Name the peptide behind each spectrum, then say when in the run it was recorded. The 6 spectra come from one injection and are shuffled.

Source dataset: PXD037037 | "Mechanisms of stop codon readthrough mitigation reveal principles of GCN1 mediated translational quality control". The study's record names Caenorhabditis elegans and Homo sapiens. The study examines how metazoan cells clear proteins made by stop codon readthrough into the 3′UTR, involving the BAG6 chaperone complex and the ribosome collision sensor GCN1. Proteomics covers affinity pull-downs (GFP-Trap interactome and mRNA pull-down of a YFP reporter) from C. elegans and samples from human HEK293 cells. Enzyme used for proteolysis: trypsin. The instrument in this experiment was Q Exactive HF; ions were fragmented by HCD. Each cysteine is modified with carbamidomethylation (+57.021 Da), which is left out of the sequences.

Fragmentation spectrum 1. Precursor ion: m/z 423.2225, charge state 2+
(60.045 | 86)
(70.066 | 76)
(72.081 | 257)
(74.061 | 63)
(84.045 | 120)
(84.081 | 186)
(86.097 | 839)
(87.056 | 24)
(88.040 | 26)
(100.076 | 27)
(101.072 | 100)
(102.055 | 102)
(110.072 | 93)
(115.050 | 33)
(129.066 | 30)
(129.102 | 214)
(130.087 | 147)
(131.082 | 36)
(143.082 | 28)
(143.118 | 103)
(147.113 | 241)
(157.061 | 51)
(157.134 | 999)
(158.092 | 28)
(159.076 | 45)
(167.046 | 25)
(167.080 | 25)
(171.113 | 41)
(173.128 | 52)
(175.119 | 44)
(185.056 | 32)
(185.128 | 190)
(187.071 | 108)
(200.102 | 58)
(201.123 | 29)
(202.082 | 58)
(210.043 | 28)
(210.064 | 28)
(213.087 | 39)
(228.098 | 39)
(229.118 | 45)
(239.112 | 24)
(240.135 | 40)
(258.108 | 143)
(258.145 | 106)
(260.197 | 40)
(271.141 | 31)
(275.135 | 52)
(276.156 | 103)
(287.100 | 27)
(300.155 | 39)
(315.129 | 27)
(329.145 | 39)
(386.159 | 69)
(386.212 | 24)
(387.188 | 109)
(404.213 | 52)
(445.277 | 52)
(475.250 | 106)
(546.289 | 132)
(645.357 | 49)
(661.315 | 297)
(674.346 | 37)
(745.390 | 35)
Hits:
* ALDAAQEK 0.99
Ions assigned: y1 at 147.113 | y2 at 276.156 | y3 at 404.213 | y4 at 475.250 | y5 at 546.289 | y6 at 661.315 | b2 at 185.128 | b3 at 300.155 | y1-H2O at 129.102 | y1-NH3 at 130.087 | y2-H2O at 258.145 | y3-NH3 at 387.188 | a2 at 157.134 | internal AA at 143.082 | internal DA-CO at 159.076 | internal DA at 187.071 | internal AQ at 200.102 | internal LD-CO at 201.123 | internal LD at 229.118 | internal QE at 258.108 | internal AAQ at 271.141 | internal AQE at 329.145 | Imm-E-H2O at 84.045 | Imm-K-NH3 at 84.081 | Imm-L/I at 86.097 | Imm-D at 88.040 | Imm-Q at 101.072 | Imm-E at 102.055
tR = 14.1 min

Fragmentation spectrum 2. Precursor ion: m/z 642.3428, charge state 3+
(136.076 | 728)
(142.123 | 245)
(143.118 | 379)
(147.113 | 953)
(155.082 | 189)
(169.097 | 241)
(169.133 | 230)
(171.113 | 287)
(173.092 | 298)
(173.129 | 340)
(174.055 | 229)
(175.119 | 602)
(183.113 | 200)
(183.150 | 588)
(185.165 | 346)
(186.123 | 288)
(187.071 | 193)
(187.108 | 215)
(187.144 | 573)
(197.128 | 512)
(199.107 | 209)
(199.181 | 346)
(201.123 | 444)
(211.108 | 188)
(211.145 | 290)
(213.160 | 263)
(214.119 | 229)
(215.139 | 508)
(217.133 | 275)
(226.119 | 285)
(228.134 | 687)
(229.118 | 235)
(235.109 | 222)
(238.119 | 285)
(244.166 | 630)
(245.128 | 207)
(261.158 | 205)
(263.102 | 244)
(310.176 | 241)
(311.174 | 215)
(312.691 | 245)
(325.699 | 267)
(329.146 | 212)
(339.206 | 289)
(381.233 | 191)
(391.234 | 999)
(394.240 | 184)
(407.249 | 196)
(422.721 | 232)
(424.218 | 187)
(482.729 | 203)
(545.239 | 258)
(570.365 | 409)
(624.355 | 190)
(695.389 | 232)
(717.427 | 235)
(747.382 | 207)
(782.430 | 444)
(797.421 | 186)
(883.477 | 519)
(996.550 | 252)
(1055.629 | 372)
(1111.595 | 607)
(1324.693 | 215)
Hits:
* LTADSINVDLTSAAQHLR 0.99
Ions assigned: y1 at 175.119 | y5 at 624.355 | y6 at 695.389 | y7 at 782.430 | y8 at 883.477 | y9 at 996.550 | y10 at 1111.595 | y12 at 1324.693 | b2 at 215.139 | y3-H2O at 407.249 | b2-H2O at 197.128 | a2 at 187.144 | internal NVD at 329.146
tR = 128.7 min

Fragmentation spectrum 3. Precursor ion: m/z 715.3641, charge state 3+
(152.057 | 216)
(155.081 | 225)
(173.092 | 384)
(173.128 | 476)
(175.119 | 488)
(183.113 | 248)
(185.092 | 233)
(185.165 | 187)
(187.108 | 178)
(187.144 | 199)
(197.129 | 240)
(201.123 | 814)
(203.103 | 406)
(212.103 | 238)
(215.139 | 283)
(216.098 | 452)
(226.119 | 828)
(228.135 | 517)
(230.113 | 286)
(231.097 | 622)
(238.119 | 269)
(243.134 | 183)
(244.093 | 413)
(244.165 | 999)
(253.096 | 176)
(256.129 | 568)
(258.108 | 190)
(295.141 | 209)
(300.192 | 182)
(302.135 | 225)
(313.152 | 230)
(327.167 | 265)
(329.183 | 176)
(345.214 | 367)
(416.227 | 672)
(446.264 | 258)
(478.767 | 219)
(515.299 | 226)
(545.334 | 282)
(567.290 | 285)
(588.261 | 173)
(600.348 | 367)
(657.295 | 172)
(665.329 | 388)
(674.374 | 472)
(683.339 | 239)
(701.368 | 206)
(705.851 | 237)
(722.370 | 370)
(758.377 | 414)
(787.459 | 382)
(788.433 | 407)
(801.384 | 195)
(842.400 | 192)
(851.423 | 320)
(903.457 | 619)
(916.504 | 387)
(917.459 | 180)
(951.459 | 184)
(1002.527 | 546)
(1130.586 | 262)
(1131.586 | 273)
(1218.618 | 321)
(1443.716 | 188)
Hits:
* ATTAGADLPQSSQEIEVTTPK 0.99
Ions assigned: y2 at 244.165 | y3 at 345.214 | y4 at 446.264 | y5 at 545.334 | y6 at 674.374 | y7 at 787.459 | y8 at 916.504 | y10 at 1131.586 | y11 at 1218.618 | y13 at 1443.716 | y13²⁺ at 722.370 | b2 at 173.092 | b7 at 588.261 | y6-NH3²⁺ at 329.183 | y12-NH3²⁺ at 665.329 | b2-H2O at 155.081 | b3-H2O at 256.129 | b4-H2O at 327.167 | b8-H2O at 683.339 | internal TAG-H2O at 212.103 | internal TAG at 230.113 | internal GAD at 244.093 | internal PQS-H2O at 295.141 | internal PQS at 313.152
tR = 92.3 min

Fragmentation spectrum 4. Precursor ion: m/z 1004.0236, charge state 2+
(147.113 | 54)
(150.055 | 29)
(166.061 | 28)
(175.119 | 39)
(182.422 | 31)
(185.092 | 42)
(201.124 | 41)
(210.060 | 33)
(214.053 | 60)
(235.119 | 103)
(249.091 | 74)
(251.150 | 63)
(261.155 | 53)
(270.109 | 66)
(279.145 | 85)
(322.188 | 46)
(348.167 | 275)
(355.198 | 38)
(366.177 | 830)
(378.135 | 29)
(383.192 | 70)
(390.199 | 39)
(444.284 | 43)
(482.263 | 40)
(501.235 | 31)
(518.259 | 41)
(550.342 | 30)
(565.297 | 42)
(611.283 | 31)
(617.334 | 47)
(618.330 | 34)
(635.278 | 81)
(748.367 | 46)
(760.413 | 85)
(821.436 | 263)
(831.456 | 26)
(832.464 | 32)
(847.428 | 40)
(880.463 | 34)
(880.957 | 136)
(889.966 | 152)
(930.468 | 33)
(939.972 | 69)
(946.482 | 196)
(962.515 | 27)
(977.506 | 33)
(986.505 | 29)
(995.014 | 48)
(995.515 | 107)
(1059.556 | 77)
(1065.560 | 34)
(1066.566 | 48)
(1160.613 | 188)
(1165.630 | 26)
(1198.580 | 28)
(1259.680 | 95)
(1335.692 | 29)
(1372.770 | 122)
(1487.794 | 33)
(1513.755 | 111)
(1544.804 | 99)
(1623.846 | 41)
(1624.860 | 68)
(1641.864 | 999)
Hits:
* DIHPGDLVTIGECRPLSK 0.99
Ions assigned: y1 at 147.113 | y4 at 444.284 | y6 at 760.413 | y8 at 946.482 | y9 at 1059.556 | y10 at 1160.613 | y11 at 1259.680 | y12 at 1372.770 | y13 at 1487.794 | y14 at 1544.804 | y15 at 1641.864 | y15²⁺ at 821.436 | y16²⁺ at 889.966 | b3 at 366.177 | b6 at 635.278 | b7 at 748.367 | b8 at 847.428 | y15-H2O at 1623.846 | y16-H2O²⁺ at 880.957 | b3-H2O at 348.167 | b9-H2O at 930.468 | a2 at 201.124 | p-H2O²⁺ at 995.014 | p-NH3²⁺ at 995.515 | internal HP at 235.119 | internal IH at 251.150 | internal PGD at 270.109 | internal PGDL at 383.192 | internal PGDLV at 482.263 | y15-H2O iso1 at 1624.860
tR = 106.0 min

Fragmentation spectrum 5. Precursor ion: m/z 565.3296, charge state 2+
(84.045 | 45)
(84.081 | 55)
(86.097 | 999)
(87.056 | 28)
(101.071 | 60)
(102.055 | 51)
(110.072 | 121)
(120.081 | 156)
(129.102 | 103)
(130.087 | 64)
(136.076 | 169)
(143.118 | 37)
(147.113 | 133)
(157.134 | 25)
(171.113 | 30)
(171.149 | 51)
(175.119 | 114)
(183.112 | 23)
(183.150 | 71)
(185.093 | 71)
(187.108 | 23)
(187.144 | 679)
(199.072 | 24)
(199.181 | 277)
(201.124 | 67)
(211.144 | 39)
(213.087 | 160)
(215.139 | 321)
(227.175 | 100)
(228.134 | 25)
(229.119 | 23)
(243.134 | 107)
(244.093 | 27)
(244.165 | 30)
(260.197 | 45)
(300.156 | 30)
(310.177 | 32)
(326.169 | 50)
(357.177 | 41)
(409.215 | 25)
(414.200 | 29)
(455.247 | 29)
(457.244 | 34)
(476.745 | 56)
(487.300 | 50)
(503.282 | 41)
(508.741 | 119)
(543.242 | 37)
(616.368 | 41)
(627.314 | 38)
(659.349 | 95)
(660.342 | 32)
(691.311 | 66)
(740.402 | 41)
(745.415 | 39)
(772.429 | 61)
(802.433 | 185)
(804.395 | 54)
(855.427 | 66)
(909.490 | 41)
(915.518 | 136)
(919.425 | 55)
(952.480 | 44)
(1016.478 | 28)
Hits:
* TLIGELNELK 0.99
Ions assigned: y1 at 147.113 | y2 at 260.197 | y4 at 503.282 | y5 at 616.368 | y6 at 745.415 | y7 at 802.433 | y8 at 915.518 | b2 at 215.139 | y1-H2O at 129.102 | y1-NH3 at 130.087 | a2 at 187.144 | internal IG-CO at 143.118 | internal IG at 171.113 | internal LI-CO at 199.181 | internal LI at 227.175 | internal LN at 228.134 | internal EL at 243.134 | internal NE at 244.093 | internal IGE at 300.156 | internal ELN at 357.177 | internal GELN at 414.200 | Imm-E-H2O at 84.045 | Imm-K-NH3 at 84.081 | Imm-L/I at 86.097 | Imm-N at 87.056 | Imm-E at 102.055
Probable second peptide in the scan: LPDISM[Oxidation]FYK (2+), giving b2 at 211.144 | y2 at 310.177 | b3 at 326.169 | y3 at 457.244 | y5 at 691.311 | y6 at 804.395 | y7 at 919.425 | y8 at 1016.478
tR = 119.9 min

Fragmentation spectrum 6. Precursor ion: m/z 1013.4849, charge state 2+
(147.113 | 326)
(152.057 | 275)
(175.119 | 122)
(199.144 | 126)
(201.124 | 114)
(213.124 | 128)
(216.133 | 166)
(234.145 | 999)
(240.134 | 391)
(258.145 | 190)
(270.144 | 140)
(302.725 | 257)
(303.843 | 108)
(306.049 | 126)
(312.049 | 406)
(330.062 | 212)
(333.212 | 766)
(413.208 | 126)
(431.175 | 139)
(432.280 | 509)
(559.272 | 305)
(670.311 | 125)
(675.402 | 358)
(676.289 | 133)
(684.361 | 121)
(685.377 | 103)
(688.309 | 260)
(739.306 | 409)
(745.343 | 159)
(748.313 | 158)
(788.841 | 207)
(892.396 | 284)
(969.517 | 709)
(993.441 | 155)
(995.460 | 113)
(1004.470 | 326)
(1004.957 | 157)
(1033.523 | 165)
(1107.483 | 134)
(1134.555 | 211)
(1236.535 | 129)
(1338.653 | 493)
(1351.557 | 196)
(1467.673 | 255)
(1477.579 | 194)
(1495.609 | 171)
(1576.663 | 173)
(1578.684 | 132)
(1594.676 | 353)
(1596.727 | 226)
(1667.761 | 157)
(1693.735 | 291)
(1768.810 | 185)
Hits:
* KETAEEGFTNEDGSVVVSK 0.99
Ions assigned: y1 at 147.113 | y2 at 234.145 | y3 at 333.212 | y4 at 432.280 | y7 at 675.402 | y10 at 1033.523 | y11 at 1134.555 | y13 at 1338.653 | y14 at 1467.673 | y15 at 1596.727 | y16 at 1667.761 | y17 at 1768.810 | b2 at 258.145 | b5 at 559.272 | b6 at 688.309 | b7 at 745.343 | b8 at 892.396 | b9 at 993.441 | b10 at 1107.483 | b11 at 1236.535 | b12 at 1351.557 | b12²⁺ at 676.289 | b14 at 1495.609 | b14²⁺ at 748.313 | b15 at 1594.676 | b16 at 1693.735 | y2-H2O at 216.133 | b2-H2O at 240.134 | b4-NH3 at 413.208 | b6-H2O at 670.311 | b14-H2O at 1477.579 | b14-H2O²⁺ at 739.306 | b15-H2O at 1576.663 | b15-H2O²⁺ at 788.841 | p-H2O²⁺ at 1004.470 | p-NH3²⁺ at 1004.957 | internal VV at 199.144 | internal ETAE at 431.175
tR = 63.1 min